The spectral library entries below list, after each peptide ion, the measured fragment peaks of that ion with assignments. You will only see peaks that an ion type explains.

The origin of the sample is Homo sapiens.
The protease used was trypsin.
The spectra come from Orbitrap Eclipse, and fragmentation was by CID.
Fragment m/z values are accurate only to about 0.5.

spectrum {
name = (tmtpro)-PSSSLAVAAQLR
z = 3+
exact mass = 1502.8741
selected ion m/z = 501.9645
Mass & Abund & ion \\
288.23 & 10 & y2 \\
329.21 & 6 & y6++ \\
364.71 & 4 & y7++ \\
415.23 & 5 & b6-H2O++ \\
424.26 & 100 & b6++ \\
469.39 & 5 & y4-H2O \\
473.81 & 87 & b7++ \\
487.32 & 61 & y4 \\
488.42 & 4 & y4 M+1 \\
509.35 & 12 & b8++ \\
544.85 & 30 & b9++ \\
558.33 & 56 & y5 \\
559.29 & 5 & y5 M+1 \\
645.41 & 8 & b4-H2O \\
657.43 & 34 & y6 \\
663.42 & 9 & b4 \\
665.46 & 14 & b11++ \\
728.43 & 17 & y7 \\
776.47 & 5 & b5 \\
847.54 & 18 & b6 \\
}
Reliability: almost certain

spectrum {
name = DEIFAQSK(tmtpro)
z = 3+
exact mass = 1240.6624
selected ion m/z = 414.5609
Mass & Abund & ion \\
217.13 & 18 & a2 \\
245.02 & 67 & b2 \\
269.85 & 93 & y2++ \\
333.77 & 19 & y3++ \\
340.14 & 11 & b3-H2O \\
352.54 & 100 & b6++ \\
358.09 & 20 & b3 \\
369.16 & 18 & y4++ \\
396.48 & 31 & b7++ \\
442.86 & 29 & y5++ \\
451.38 & 54 & y1 \\
499.31 & 53 & y6++ \\
505.19 & 14 & b4 \\
520.35 & 36 & y2-H2O \\
538.33 & 73 & y2 \\
576.43 & 39 & b5 \\
649.35 & 11 & y3-NH3 \\
704.46 & 34 & b6 \\
}
Reliability: almost certain

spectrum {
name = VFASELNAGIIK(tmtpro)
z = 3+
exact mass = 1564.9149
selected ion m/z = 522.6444
Mass & Abund & ion \\
219.22 & 2 & a2 \\
247.16 & 3 & b2 \\
282.77 & 35 & y2++ \\
318.21 & 2 & b3 \\
339.29 & 3 & y3++ \\
403.29 & 3 & y5++ \\
416.88 & 3 & b8++ \\
445.33 & 10 & b9++ \\
451.37 & 100 & y1 \\
452.36 & 4 & y1 M+1 \\
460.31 & 3 & y6++ \\
492.96 & 3 & b10-H2O++ \\
501.87 & 51 & b10++ \\
534.35 & 2 & b5 \\
546.47 & 2 & y2-H2O \\
558.38 & 46 & b11++ \\
564.45 & 71 & y2 \\
565.47 & 2 & y2 M+1 \\
647.35 & 3 & b6 \\
651.55 & 3 & y10-H2O++ \\
761.42 & 2 & b7 \\
832.48 & 2 & b8 \\
872.41 & 4 & b9-NH3 \\
889.47 & 33 & b9 \\
890.63 & 3 & b9 M+1 \\
985.54 & 3 & b10-NH3 \\
1002.55 & 44 & b10 \\
1003.49 & 6 & b10 M+1 \\
}
Reliability: almost certain